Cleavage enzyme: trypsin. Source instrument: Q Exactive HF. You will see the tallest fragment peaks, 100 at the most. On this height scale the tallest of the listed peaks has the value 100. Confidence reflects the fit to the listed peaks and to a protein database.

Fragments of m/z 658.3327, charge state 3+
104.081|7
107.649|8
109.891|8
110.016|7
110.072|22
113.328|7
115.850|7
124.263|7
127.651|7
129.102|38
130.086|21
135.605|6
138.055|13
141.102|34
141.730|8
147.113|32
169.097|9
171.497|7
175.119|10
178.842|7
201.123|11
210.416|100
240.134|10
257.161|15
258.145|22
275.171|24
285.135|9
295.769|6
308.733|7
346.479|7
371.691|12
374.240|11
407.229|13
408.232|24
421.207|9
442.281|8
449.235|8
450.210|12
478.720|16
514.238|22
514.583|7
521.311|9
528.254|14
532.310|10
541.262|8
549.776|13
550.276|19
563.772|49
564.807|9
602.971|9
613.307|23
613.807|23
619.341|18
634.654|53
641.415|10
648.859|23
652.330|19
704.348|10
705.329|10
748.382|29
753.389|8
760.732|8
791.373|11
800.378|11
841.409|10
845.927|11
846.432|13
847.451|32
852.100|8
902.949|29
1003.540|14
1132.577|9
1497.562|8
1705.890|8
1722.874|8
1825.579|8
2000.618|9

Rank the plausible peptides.
  APNGQHVHEGVVESGTVQK | near certain

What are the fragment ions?
- 110.072: imm H
- 129.102: y_1-H2O
- 130.086: y_1-NH3
- 141.102: a_2
- 147.113: y_1
- 169.097: b_2
- 201.123: int(TV)
- 257.161: y_2-H2O
- 258.145: y_2-NH3
- 275.171: y_2
- 374.240: y_3
- 421.207: b_8 2+
- 450.210: b_5-H2O
- 514.238: b_10 2+
- 532.310: y_5
- 563.772: b_11 2+
- 613.307: b_12 2+
- 613.807: b_12 2+ iso1
- 619.341: y_6
- 634.654: y_18 3+
- 652.330: prec-H2O 3+
- 704.348: b_7
- 748.382: y_7
- 753.389: y_14 2+
- 791.373: b_16-H2O 2+
- 800.378: b_16 2+
- 841.409: b_8
- 845.927: y_16 2+
- 846.432: y_16 2+ iso1
- 847.451: y_8
- 902.949: y_17 2+
- 1003.540: y_10
- 1132.577: y_11